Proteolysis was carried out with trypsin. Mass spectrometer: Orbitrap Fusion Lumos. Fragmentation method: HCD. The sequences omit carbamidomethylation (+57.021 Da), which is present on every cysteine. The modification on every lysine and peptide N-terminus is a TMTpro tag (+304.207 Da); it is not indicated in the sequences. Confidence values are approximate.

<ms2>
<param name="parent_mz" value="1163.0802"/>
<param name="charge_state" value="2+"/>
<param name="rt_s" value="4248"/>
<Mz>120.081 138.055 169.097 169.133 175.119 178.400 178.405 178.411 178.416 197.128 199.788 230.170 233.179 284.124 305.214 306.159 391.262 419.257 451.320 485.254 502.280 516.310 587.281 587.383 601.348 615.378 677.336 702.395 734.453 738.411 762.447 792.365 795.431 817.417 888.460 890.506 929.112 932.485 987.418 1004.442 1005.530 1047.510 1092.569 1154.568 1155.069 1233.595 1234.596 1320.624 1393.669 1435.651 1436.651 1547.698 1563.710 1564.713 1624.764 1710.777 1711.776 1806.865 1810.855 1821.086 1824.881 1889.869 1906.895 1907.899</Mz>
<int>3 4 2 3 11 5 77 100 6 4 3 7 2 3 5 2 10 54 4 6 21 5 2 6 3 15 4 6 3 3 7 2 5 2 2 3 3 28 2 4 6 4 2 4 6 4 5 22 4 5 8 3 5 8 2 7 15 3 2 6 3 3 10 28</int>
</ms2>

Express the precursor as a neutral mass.
It is 2324.146 Da, since (m/z − 1.00728) × 2 gives that value.

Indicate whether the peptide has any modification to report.
None.

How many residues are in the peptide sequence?
A total of 17 residues.

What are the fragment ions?
ion	m/z
y1+ +R	175.119
y2+ +M	306.159
y4+ +PV	502.280
y5+ +V	601.348
y6+ +T	702.395
y8+ +TE	932.485
y9+ +D	1047.510
y10+ +W	1233.595
y11+ +S	1320.624
y12+ +D	1435.651
y13+ +Q	1563.710
y14+ +F	1710.777
y16+ +PV	1906.895
b1+ +N	419.257
b2+ +P	516.310
b3+ +V	615.378
b4+ +F	762.447
b5+ +Q	890.506
b6+ +D	1005.530
b7+ +S	1092.569
b9+ +WD	1393.669
y4-NH3+	485.254
y16-NH3+	1889.869
a1+	391.262
a3+	587.383
a4+	734.453
precursor-NH3++	1154.568
internal PV-CO	169.133
internal PV	197.128
internal PVFQD	587.281
imm(F)	120.081
intact tag	305.214
precursor-NH3++ isotope	1155.069
y10+ isotope	1234.596
y12+ isotope	1436.651
y13+ isotope	1564.713

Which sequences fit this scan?
NPVFQDSWDTETVPVMR 0.99

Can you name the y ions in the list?
y1, y2, y4, y5, y6, y8, y9, y10, y11, y12, y13, y14 and y16.

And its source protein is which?
Isoform 2 of Protein VCF1 (VCF1, Q969W3-2), residues 97 to 113.

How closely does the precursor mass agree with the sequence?
Computed m/z 1163.0789, giving +1.1 ppm error.